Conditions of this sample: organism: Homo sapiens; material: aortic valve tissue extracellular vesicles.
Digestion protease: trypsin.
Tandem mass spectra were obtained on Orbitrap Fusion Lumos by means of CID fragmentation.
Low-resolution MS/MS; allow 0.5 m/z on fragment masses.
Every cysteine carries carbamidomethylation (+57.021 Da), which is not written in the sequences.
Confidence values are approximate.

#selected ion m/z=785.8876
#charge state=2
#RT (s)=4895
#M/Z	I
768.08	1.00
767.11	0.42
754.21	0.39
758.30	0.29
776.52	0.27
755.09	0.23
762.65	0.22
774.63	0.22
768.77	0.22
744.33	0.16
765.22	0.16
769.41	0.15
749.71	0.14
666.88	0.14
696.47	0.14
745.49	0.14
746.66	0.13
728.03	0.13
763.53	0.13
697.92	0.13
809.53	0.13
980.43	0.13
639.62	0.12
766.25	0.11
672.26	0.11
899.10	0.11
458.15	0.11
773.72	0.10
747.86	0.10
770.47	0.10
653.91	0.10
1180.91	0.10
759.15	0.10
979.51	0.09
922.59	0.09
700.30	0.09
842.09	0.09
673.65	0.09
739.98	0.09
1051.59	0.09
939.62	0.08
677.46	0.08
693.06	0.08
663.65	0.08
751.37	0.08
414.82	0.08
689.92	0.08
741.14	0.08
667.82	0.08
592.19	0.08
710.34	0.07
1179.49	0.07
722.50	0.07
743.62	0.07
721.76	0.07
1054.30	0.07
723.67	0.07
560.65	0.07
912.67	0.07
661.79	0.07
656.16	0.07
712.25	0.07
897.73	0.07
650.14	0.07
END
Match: DM[Dioxidation]LEAGILDTYLGK - very low
Peak identities: b7-H2O (744.33), y6 (696.47), y7 (809.53), y9 (979.51), y8 (922.59), b5 (592.19)